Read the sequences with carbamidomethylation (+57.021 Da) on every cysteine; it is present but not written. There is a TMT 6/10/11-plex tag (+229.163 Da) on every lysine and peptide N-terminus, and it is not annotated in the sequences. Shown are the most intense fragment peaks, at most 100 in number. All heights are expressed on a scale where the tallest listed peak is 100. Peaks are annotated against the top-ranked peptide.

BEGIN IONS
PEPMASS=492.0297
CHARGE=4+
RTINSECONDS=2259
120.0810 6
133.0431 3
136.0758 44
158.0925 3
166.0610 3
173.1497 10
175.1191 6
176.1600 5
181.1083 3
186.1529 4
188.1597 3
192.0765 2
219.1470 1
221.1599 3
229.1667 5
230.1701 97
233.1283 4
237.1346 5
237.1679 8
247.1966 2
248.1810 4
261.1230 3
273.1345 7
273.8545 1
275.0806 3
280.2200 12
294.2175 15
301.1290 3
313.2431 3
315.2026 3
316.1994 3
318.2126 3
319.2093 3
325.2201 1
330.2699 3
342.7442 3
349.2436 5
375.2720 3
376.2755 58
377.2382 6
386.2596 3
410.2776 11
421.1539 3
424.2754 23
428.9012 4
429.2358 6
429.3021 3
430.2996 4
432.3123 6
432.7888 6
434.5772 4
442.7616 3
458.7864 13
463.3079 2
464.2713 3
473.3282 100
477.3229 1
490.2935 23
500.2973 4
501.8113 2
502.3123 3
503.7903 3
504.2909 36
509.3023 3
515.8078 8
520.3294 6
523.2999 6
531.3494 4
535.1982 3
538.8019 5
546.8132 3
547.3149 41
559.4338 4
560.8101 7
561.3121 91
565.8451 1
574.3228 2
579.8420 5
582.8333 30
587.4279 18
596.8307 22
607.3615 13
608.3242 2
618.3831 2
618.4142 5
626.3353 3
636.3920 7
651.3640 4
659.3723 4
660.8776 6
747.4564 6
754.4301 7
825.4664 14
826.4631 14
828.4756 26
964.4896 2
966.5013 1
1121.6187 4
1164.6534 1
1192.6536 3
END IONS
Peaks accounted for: 376.2755 (y1 +K); 473.3282 (y2 +P); 237.1679 (y2^2+); 636.3920 (y3 +Y); 587.4279 (b1 +K); 294.2175 (b1^2+); 342.7442 (b2^2+ +P); 424.2754 (b3^2+ +Y); 504.2909 (b4^2+ +C); 1121.6187 (b5 +N); 561.3121 (b5^2+); 1192.6536 (b6 +A); 596.8307 (b6^2+); 618.3831 (y3-H2O); 559.4338 (a1); 1164.6534 (a6); 233.1283 (PY-CO internal); 261.1230 (PY internal); 273.1345 (HY-CO internal); 275.0806 (CN internal); 301.1290 (HY internal); 421.1539 (PYC internal); 535.1982 (PYCN internal); 133.0431 (immonium C(cam)); 136.0758 (immonium Y); 230.1701 (intact tag)
Hits:
#1 KPYCNAHYPK (confidence 99%)
Modified residues: only the fixed ones
Chemical formula: C82[13C]12H144N19[15N]3O21S
Calculated mass: 1964.0911 Da
Error: -0.7 ppm
Matched intensity: 56%
Bond coverage: 9 of 9
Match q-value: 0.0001
Residues whose order the peaks leave open: none

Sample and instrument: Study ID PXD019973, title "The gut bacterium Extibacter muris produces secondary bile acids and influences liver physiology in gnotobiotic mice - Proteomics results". The biological source of the sample is Mus musculus. The enzyme used for digestion was trypsin. Measured on Q Exactive HF.